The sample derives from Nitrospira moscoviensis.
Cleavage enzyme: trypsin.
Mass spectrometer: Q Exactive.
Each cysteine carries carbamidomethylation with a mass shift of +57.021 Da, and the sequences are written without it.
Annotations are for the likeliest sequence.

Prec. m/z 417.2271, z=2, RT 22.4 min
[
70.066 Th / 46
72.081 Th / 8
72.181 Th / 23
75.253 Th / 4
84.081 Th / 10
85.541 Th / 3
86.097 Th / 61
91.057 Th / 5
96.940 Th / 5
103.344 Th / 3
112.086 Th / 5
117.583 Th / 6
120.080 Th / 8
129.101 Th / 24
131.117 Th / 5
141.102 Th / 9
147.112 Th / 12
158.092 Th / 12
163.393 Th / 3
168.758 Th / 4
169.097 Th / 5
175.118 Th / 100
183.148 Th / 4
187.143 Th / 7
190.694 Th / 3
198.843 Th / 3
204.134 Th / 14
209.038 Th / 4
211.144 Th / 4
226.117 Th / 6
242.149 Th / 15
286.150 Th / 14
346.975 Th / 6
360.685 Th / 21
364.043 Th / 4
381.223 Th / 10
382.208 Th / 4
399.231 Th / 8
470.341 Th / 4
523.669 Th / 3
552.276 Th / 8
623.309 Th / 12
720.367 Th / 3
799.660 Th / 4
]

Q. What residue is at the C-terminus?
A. K, that is, lysine.

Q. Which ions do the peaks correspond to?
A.
* 86.097 = immonium L/I
* 70.066 = immonium P
* 129.101 = y1-H2O
* 360.685 = y7²⁺
* 147.112 = y1
* 623.309 = y6
* 84.081 = immonium K-NH3
* 120.080 = immonium F
* 552.276 = y5
* 226.117 = internal-PAG
* 183.148 = a2
* 211.144 = b2
* 720.367 = y7

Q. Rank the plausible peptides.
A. LPAGFSNK
Probability correct: 95%

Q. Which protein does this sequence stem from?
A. Plastocyanin-like domain-containing protein (NITMOv2_3660, A0A0K2GHG0), residues 1204 to 1211.